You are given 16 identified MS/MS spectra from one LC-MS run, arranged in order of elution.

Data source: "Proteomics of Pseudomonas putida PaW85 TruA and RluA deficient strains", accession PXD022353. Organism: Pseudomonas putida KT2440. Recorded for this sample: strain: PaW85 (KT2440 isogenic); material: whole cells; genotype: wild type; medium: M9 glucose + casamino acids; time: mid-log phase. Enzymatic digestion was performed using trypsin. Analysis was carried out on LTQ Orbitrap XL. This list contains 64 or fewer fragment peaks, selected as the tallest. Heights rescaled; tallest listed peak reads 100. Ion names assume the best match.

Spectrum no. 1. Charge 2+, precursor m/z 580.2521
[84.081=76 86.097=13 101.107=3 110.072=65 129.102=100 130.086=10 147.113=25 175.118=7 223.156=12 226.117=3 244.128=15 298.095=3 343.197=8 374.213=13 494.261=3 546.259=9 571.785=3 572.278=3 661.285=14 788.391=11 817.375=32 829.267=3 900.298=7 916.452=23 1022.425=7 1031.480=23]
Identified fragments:
147.113 → y1
1022.425 → y9
298.095 → b2
829.267 → b7
900.298 → b8
129.102 → y1-H2O
130.086 → y1-NH3
84.081 → imm K-NH3
86.097 → imm L/I
101.107 → imm K
110.072 → imm H
Top candidate: HC(+57.02)DC(+57.02)GAQAIK
P(correct): 0.99
Not ruled out: none close
Backbone bonds with an ion: 5 of 9
Another precursor seems to contribute: KDVGVDGDAQR (2+), giving y1 175.118, b2 244.128, b3 343.197, y3 374.213, y5 546.259, y6 661.285, y8 817.375

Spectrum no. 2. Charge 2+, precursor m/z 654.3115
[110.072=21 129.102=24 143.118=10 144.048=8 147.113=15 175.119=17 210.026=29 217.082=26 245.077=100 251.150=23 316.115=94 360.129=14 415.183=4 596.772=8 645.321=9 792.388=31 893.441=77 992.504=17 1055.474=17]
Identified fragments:
147.113 → y1
792.388 → y7
893.441 → y8
992.504 → y9
245.077 → b2
316.115 → b3
415.183 → b4
129.102 → y1-H2O
217.082 → a2
Top candidate: DEAVTGQSEMLK
P(correct): 0.90
Not ruled out: none close
Backbone bonds with an ion: 5 of 11

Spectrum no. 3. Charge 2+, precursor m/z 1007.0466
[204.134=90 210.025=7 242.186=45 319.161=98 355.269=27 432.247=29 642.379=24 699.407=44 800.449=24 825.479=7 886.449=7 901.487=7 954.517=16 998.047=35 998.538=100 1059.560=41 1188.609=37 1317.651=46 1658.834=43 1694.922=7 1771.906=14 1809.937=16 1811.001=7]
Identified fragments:
204.134 → y2
319.161 → y3
432.247 → y4
642.379 → y6
699.407 → y7
800.449 → y8
901.487 → y9
1059.560 → y11
1188.609 → y12
1317.651 → y13
1658.834 → y17
1771.906 → y18
886.449 → y18++
242.186 → b2
355.269 → b3
825.479 → b8
954.517 → b9
1694.922 → b17
1809.937 → b18
998.047 → precursor-H2O++
998.538 → precursor-NH3++
Top candidate: LKIGNGLEEGTTTGPLIDGK
P(correct): 0.99
Not ruled out: none close
Backbone bonds with an ion: 12 of 19

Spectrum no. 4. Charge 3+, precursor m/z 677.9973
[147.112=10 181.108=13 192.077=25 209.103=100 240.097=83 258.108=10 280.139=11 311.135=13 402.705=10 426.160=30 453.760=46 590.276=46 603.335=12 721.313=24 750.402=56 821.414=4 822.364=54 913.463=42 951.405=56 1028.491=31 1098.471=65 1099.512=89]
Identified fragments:
147.112 → y1
590.276 → y5
721.313 → y6
822.364 → y7
951.405 → y8
1098.471 → y9
209.103 → b2
280.139 → b3
821.414 → b8
402.705 → b8-NH3++
181.108 → a2
Top candidate: AHAGKLENIFETMGQEEK
P(correct): 0.99
Not ruled out: none close
Backbone bonds with an ion: 9 of 17
Another precursor seems to contribute: EQADYFEEVVK (2+), giving b2 258.108, y5 603.335, y6 750.402, y7 913.463, y8 1028.491

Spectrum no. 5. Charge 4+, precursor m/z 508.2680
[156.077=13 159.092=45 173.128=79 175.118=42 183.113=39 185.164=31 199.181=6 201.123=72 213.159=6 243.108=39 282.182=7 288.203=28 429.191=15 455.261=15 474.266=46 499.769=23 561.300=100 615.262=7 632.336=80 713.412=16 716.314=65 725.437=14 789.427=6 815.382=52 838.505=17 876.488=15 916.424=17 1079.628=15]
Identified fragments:
175.118 → y1
288.203 → y2
474.266 → y4
561.300 → y5
632.336 → y6
213.159 → b2
725.437 → b7
838.505 → b8
1079.628 → b11
185.164 → a2
Top candidate: IVALRGDLPSGMGMASGELR
P(correct): 0.90
Not ruled out: none close
Backbone bonds with an ion: 9 of 19

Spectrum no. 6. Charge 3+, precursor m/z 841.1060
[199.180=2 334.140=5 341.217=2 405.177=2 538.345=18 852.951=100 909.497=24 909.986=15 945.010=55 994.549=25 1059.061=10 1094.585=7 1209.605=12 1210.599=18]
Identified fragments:
538.345 → y4
852.951 → y16++
909.497 → y17++
945.010 → y18++
994.549 → y19++
1059.061 → y20++
1094.585 → y21++
334.140 → b3
405.177 → b4
Top candidate: FGEAEVALPGGC(+57.02)AIGSRPVDLHIR
P(correct): 0.90
Not ruled out: none close
Backbone bonds with an ion: 7 of 23

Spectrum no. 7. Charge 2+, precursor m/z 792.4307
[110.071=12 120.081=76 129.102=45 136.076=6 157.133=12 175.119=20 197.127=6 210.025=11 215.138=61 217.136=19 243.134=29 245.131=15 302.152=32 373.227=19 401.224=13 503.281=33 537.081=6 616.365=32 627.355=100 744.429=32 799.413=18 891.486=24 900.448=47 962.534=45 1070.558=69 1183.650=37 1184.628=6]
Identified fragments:
175.119 → y1
627.355 → y5
799.413 → y7
900.448 → y8
1070.558 → y10
1183.650 → y11
245.131 → b2
302.152 → b3
401.224 → b4
217.136 → a2
373.227 → a4
197.127 → LT-H2O internal
215.138 → LT internal
Top candidate: LMGVLGLTGDPQQVR
P(correct): 0.99
Not ruled out: none close
Backbone bonds with an ion: 8 of 14

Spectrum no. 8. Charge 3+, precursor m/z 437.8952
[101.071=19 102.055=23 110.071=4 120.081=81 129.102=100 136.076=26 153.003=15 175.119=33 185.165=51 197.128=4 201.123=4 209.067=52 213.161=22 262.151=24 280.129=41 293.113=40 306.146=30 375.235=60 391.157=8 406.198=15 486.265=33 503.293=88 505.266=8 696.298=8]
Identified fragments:
175.119 → y1
262.151 → y2
375.235 → y3
503.293 → y4
306.146 → b3
696.298 → b6
486.265 → y4-NH3
201.123 → LS internal
101.071 → imm Q
120.081 → imm F
Top candidate: TGFFQDIQLSR
P(correct): 0.99
Not ruled out: none close
Backbone bonds with an ion: 6 of 10

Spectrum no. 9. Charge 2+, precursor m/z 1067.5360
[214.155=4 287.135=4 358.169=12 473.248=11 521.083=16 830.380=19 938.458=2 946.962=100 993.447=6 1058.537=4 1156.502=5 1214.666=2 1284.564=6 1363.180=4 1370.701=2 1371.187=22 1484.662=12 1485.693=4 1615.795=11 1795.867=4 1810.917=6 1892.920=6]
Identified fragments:
473.248 → y4
830.380 → y7
993.447 → y8
1156.502 → y9
1284.564 → y10
1484.662 → y12
1795.867 → y15
1892.920 → y16
946.962 → y16++
938.458 → y16-NH3++
214.155 → a2
1058.537 → precursor-H2O++
Top candidate: QLPPTLSLQYYPMEPNSR
P(correct): 0.90
Not ruled out: none close
Backbone bonds with an ion: 8 of 17

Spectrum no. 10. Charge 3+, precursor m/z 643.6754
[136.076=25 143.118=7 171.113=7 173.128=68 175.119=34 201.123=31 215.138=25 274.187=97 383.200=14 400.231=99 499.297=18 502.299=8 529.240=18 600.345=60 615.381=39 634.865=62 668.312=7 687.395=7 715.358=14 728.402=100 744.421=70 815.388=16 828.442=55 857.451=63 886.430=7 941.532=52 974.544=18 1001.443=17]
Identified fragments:
175.119 → y1
400.231 → y4
600.345 → y6
728.402 → y8
857.451 → y9
499.297 → b5
828.442 → b8
941.532 → b9
383.200 → y4-NH3
173.128 → TV-CO internal
201.123 → TV internal
215.138 → IT internal
Top candidate: GVVKDITDIMEGATVPGAR
P(correct): 0.90
Not ruled out: none close
Backbone bonds with an ion: 8 of 18

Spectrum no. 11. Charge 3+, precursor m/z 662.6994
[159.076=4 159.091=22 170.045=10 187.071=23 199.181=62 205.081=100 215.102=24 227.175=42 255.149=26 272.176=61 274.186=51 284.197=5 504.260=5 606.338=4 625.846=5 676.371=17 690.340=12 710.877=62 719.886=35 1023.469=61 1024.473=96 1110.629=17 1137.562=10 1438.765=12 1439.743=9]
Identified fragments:
205.081 → y2
227.175 → b2
284.197 → b3
1110.629 → b10
606.338 → b11++
187.071 → y2-H2O
625.846 → b12-H2O++
676.371 → b13-H2O++
1438.765 → b14-H2O
1439.743 → b14-NH3
719.886 → b14-H2O++
199.181 → a2
159.076 → TG internal
215.102 → VD internal
Top candidate: LLGLEKPVEMTGTSILVDA
P(correct): 0.90
Not ruled out: none close
Backbone bonds with an ion: 5 of 18

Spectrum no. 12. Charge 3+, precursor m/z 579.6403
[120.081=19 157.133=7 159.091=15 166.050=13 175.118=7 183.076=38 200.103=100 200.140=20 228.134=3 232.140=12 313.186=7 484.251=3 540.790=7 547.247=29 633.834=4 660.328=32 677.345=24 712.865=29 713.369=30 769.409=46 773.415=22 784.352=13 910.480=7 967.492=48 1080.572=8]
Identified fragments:
175.118 → y1
232.140 → y2
547.247 → y5
660.328 → y6
773.415 → y7
910.480 → y8
967.492 → y9
484.251 → y9++
1080.572 → y10
540.790 → y10++
633.834 → y11++
677.345 → y12++
712.865 → y13++
769.409 → y14++
200.103 → b2
313.186 → b3
183.076 → b2-NH3
159.091 → imm W
713.369 → y13++ M+1
Top candidate: AQLASWLGHLLGEEGR
P(correct): 0.99
Not ruled out: none close
Backbone bonds with an ion: 12 of 15

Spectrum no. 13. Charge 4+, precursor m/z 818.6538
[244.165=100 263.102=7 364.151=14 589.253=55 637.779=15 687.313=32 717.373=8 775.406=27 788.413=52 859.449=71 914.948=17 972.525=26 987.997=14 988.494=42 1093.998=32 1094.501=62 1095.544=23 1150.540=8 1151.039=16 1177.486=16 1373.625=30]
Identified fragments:
244.165 → y2
717.373 → y7
788.413 → y8
859.449 → y9
972.525 → y10
589.253 → b10++
637.779 → b11++
1373.625 → b12
687.313 → b12++
1093.998 → b20++
1150.540 → b21++
263.102 → FD internal
1094.501 → b20++ M+1
1151.039 → b21++ M+1
Top candidate: HDHVSPNFDQPVPSLADC(+57.02)LGLLAAESASVPK
P(correct): 0.90
Not ruled out: none close
Backbone bonds with an ion: 9 of 30

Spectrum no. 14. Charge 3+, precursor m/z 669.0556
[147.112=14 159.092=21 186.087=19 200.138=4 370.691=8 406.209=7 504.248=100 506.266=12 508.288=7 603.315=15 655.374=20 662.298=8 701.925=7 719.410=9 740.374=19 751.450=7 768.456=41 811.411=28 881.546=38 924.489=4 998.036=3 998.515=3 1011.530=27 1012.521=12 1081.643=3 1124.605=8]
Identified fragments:
147.112 → y1
504.248 → y4
603.315 → y5
740.374 → y6
370.691 → y6++
811.411 → y7
406.209 → y7++
924.489 → y8
1011.530 → y9
506.266 → y9++
1124.605 → y10
200.138 → b2
655.374 → b6
768.456 → b7
881.546 → b8
701.925 → b13++
751.450 → b14++
Top candidate: KAQVIDLLLSIAHVPMEK
P(correct): 0.99
Not ruled out: none close
Backbone bonds with an ion: 11 of 17

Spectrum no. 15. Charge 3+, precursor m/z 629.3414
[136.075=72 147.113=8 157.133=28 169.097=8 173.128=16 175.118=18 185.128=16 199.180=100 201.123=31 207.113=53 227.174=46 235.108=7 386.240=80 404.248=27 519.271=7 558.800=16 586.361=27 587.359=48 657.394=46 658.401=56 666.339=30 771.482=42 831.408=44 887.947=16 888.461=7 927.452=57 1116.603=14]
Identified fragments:
147.113 → y1
404.248 → y4
519.271 → y5
666.339 → y6
927.452 → y9
227.174 → b2
386.240 → y4-H2O
199.180 → a2
Top candidate: LIVNTTFGLGGFFDVGTK
P(correct): 0.90
Not ruled out: none close
Backbone bonds with an ion: 6 of 17

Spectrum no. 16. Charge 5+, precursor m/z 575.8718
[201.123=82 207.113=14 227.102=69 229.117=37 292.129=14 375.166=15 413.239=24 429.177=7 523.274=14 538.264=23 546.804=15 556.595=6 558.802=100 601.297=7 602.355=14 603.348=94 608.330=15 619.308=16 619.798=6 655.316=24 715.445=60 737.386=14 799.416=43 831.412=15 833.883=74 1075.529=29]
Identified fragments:
799.416 → y6
1075.529 → y8
538.264 → y8++
619.798 → y9++
655.316 → y10++
833.883 → y13++
619.308 → b6
601.297 → b6-H2O
292.129 → AGY internal
413.239 → LVEA internal
429.177 → APEM internal
Top candidate: AGFETLVEAGYAPEMAYFEC(+57.02)LHELK
P(correct): 0.90
Not ruled out: none close
Backbone bonds with an ion: 6 of 24